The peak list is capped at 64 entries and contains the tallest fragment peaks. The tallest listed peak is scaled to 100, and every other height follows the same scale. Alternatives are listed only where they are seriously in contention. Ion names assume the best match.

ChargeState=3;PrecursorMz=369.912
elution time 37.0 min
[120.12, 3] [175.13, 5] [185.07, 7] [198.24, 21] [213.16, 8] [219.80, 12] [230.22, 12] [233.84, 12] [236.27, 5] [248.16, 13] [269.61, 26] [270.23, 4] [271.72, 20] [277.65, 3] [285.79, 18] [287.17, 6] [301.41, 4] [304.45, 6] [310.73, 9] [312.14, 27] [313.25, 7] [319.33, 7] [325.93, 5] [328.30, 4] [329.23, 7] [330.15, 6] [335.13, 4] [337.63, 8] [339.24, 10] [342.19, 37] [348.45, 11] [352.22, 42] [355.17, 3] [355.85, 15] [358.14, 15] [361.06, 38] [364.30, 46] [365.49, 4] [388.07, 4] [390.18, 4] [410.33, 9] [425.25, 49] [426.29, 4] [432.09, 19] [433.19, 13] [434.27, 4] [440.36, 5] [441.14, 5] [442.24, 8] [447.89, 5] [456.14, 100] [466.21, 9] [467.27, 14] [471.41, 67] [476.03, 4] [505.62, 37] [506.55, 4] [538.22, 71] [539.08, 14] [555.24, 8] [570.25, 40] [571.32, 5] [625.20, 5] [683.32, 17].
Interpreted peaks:
| m/z | ion |
|---|---|
| 175.13 | y1 |
| 213.16 | y3++ or y5+++ |
| 269.61 | y4++ |
| 285.79 | b3++ |
| 312.14 | y2 |
| 342.19 | b4++ |
| 358.14 | b1 |
| 425.25 | y3 |
| 426.29 | y3 13C |
| 467.27 | b6++ |
| 538.22 | y4 |
| 539.08 | y4 13C |
| 570.25 | b3 |
| 571.32 | b3 13C |
| 683.32 | b4 |
Suggested sequence: (tmt)-QLVLLHR, confident, 99%
Mods: a TMT 6/10/11-plex tag on the N-terminus; Chemical formula: C48[13C]4H91N14[15N]O11; Calculated monoisotopic mass: 1106.7127 Da; Bonds covered: 5 of 6; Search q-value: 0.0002; Organism: Mus musculus; Neutral mass: 1106.714 Da

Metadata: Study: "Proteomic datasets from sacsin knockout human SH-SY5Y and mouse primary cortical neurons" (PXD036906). The sample under study is from Mus musculus. The peptides come from proteins digested with trypsin. Fragmented using CID. Fragment masses are of low resolution, good to about 0.5 m/z.